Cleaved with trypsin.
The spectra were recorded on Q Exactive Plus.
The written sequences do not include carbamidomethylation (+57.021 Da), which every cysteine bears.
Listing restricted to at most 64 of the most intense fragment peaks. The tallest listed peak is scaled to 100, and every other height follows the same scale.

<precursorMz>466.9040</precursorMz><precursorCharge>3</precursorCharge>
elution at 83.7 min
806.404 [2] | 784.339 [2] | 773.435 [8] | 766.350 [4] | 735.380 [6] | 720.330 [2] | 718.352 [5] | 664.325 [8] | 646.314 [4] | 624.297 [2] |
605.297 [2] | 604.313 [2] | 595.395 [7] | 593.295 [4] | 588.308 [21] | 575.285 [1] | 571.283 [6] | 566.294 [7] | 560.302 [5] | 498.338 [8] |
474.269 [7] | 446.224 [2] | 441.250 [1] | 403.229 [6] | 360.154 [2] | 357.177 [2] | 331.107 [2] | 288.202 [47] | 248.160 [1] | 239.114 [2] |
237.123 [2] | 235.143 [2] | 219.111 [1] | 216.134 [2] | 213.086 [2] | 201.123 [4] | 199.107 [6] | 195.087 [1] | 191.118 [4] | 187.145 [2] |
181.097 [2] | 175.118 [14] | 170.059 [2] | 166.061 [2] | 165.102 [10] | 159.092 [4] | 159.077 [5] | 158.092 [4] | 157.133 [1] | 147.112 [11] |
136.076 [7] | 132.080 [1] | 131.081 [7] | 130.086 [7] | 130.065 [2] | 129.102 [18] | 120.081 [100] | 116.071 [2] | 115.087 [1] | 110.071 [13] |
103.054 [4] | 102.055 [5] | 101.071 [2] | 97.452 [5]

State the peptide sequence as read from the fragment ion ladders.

In neutral form, the 3+ precursor at m/z 466.9040 has a mass of 1397.690 Da.

The y ions, taken from the C-terminus, build up from water plus a proton (19.018):
y1 175.118: +156.100 = R
y2 288.202: +113.084 = L/I
y3 403.229: +115.027 = D
y4 474.269: +71.040 = A
y5 588.308: +114.039 = N
y6 735.380: +147.072 = F
Going from the last y ion to the whole peptide (MH+): 663.32 = an unassigned stretch

b series read N-terminus first; origin at a proton (1.007):
b2 216.134: +215.127 = tentatively K + S, order unknown
b4 446.224: +230.090 = tentatively E + T, or M + V, order unknown
b5 593.295: +147.071 = F
b6 664.325: +71.030 = A

Putting the steps together: (215.127 Da)(230.090 Da)FAFNADLR. This is not a full sequence. Mass does not tell L from I, so L stands for either.

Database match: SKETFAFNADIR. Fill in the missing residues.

Gap 215.127 -> SK (215.127)
Gap 230.090 -> ET (230.090)
The whole peptide comes to 1397.694 Da, against 1397.690 measured.

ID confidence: almost certain
Peak labels: E immonium (102.055); F immonium (120.081); y1-NH3 (158.092); y1 (175.118); internal FA-CO (191.118); b2-NH3 (199.107); b2 (216.134); internal FA (219.111); y2 (288.202); y3 (403.229); b4 (446.224); y4 (474.269); y5-NH3 (571.283); b5-H2O (575.285); y5 (588.308); b5 (593.295); b6-H2O (646.314); b6 (664.325); y6-NH3 (718.352); y6 (735.380)